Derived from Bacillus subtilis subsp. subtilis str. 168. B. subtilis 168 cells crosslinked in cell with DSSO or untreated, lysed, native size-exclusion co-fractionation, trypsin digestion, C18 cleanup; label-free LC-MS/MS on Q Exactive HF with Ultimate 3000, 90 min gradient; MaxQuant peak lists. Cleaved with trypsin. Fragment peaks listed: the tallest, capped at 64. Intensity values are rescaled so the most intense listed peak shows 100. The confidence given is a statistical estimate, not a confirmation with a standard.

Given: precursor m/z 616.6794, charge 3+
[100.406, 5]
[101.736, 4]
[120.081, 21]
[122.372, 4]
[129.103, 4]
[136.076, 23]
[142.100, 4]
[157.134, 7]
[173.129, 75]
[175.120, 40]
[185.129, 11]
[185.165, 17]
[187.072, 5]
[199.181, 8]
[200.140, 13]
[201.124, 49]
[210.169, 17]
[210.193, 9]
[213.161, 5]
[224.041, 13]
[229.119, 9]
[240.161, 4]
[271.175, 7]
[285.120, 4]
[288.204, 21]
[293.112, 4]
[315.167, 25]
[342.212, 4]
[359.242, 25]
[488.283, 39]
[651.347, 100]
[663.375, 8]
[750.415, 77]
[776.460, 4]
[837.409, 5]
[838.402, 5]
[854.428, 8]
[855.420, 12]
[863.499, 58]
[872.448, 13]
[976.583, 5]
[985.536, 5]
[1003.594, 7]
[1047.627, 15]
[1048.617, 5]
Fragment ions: 136.08 -> immonium Y | 157.13 -> int AI-28 | 173.13 -> a2 | 175.12 -> y1 | 185.13 -> int AI | 185.17 -> int LV-28 | 201.12 -> b2 | 213.16 -> int LV | 271.18 -> y2-17 | 288.20 -> y2 | 293.11 -> int YE | 315.17 -> b3 | 342.21 -> y3-17 | 359.24 -> y3 | 488.28 -> y4 | 651.35 -> y5 | 750.42 -> y6 | 855.42 -> b9-17 | 863.50 -> y7 | 872.45 -> b9 | 976.58 -> y8 | 985.54 -> b10 | 1047.63 -> y9
Possible peptides:
- SLNLSNTAAILVYEALR - near certain
Formula: C82H138N22O26 | Monoisotopic mass: 1847.0153 Da | Error: +0.6 ppm | Matched intensity: 79% | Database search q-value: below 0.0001 | From protein: Putative tRNA (cytidine(34)-2'-O)-methyltransferase (cspR, O31590) | Residues: 136-152 | Protein's organism: Bacillus subtilis | Residues the ladder does not order: S1-L2, L4-A8